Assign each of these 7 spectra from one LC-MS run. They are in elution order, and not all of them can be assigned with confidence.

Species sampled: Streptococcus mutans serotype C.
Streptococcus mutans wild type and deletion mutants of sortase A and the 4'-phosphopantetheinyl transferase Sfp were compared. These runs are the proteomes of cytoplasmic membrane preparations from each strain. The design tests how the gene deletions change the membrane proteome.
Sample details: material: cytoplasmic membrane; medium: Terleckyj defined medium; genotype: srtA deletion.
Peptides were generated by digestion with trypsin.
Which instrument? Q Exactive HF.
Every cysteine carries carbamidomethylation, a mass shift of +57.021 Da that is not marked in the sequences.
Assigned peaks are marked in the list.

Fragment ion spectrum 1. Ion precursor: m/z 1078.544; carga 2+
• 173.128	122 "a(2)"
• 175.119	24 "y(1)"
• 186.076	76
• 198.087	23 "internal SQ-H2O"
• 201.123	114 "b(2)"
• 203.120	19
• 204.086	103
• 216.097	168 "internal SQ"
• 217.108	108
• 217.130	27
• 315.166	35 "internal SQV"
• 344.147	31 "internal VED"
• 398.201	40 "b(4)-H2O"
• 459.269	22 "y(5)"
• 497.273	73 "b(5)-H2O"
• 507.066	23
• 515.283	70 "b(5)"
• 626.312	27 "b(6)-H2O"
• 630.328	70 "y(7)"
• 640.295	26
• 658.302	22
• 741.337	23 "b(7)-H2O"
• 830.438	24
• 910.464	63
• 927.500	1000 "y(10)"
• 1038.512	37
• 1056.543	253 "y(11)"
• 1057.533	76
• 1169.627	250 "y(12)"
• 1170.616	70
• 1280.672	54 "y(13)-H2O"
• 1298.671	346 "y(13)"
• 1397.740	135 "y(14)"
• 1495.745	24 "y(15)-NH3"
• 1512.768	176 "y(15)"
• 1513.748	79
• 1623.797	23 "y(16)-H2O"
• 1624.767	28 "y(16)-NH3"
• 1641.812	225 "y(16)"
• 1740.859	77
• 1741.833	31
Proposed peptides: {"SISQVEDVELEPSLGNGGLGR": "almost certain"}
Formula: C90H150N26O35
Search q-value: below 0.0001
Stretches of unproven order: S1-I2, S3-V5, P12-L14, G15-N16, G17-G20

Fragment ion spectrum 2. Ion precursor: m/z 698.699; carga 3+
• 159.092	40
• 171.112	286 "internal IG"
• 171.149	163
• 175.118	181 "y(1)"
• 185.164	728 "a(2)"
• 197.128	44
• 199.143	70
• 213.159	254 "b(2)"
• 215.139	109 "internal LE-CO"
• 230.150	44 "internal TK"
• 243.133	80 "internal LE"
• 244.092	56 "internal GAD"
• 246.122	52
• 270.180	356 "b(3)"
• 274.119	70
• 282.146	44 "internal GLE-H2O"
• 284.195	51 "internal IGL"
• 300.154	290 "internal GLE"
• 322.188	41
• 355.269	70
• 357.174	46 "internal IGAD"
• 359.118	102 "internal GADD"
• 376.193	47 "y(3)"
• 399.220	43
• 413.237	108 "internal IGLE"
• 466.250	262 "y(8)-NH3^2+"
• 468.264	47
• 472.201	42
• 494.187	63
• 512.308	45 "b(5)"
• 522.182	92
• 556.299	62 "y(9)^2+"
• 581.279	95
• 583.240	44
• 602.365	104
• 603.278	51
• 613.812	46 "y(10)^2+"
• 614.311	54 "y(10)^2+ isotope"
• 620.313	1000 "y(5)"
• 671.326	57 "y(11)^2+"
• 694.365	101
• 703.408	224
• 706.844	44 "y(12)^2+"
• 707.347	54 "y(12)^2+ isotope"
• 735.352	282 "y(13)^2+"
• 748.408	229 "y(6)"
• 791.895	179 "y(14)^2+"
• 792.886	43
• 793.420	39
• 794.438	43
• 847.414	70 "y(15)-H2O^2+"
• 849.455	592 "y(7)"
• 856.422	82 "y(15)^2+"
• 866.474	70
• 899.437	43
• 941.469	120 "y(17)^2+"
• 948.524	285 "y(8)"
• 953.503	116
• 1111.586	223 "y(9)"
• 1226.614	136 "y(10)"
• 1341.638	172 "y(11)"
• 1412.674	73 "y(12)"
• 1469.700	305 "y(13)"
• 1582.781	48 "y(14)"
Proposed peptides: {"VIGLEIGADDYVTKPFSNR": "almost certain"}
Formula: C94H148N24O30
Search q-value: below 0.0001
Stretches of unproven order: V1-I2, P15-F16, S17-N18

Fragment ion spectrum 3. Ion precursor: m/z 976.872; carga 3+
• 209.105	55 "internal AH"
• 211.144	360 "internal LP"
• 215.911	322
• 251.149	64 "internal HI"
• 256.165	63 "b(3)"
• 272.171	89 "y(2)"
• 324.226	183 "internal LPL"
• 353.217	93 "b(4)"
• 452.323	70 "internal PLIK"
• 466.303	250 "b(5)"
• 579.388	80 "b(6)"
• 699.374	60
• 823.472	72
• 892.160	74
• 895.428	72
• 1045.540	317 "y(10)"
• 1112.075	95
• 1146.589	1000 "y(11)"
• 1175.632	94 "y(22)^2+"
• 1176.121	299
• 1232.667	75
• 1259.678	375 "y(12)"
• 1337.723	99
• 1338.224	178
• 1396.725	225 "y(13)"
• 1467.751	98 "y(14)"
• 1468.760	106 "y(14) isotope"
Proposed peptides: {"AALPLIKEELVNGIAHITGGGFIENVPR": "highly likely"}
Formula: C133H218N36O38
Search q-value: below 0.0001
Stretches of unproven order: A1-L3, K7-I14, G19-V26, P27-R28

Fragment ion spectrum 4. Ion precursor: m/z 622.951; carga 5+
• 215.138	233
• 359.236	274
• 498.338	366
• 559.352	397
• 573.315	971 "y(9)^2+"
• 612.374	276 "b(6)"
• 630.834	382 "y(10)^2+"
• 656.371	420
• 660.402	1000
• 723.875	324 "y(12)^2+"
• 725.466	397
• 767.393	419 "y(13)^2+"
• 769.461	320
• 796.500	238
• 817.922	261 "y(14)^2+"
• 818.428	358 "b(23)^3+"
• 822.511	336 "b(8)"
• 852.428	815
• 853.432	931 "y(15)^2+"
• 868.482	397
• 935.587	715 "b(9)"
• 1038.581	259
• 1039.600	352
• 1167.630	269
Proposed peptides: {"ALLKDAPLLILDEATSSVDTRTEELIQR": "highly likely"}
Formula: C135H232N36O47
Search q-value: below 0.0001
Stretches of unproven order: A1-A6, P7-L8, I10-E13, S17-V18, T20-E23, E24-R28

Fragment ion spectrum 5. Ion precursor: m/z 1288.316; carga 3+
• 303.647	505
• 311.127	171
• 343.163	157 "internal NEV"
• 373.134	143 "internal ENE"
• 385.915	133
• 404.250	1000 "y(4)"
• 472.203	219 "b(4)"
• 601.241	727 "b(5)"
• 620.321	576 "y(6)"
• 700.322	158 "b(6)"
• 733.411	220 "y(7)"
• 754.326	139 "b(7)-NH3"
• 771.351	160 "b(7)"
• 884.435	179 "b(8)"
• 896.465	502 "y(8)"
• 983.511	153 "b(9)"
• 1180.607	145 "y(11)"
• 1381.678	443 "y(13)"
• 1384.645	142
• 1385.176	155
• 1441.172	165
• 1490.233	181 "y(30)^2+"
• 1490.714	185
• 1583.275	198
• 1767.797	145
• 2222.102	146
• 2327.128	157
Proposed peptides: {"DIENEVAIVISGANISGIGKDDGVDSNGNLYITDGSLK": "highly likely"}
Formula: C164H268N44O63
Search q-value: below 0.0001
Stretches of unproven order: D1-N4, I10-D25, S26-N27, G28-L30, T33-D34, G35-K38

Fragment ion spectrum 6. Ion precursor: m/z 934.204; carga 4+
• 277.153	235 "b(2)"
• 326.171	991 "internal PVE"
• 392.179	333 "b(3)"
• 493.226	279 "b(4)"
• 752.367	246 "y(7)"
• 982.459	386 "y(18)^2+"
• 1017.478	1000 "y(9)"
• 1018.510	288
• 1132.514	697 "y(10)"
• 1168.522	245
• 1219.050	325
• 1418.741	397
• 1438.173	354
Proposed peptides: {"LYDTYGFPVELTEELAEDAGFKIDHQGFQAAMK": "about even"}

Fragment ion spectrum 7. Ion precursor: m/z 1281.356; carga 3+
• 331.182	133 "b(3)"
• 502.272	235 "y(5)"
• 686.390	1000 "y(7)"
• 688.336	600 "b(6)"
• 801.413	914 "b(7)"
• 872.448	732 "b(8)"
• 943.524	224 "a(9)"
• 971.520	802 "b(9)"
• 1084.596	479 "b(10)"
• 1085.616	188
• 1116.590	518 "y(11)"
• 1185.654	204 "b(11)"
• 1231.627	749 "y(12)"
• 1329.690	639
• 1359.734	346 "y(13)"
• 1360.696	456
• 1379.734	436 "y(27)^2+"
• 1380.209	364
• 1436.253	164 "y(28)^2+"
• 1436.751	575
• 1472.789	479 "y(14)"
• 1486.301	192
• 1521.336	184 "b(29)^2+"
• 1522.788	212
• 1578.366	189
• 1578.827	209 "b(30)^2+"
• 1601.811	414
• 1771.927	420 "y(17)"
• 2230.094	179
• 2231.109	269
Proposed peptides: {"KAMLEDIAVLTGGTVITEDLGLELKDTTIDALGQAAR": "highly likely"}
Formula: C166H285N43O58S
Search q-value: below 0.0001
Stretches of unproven order: K1-M3, L4-D6, G12-L20, G21-E23, T27-I29, A31-L32, G33-R37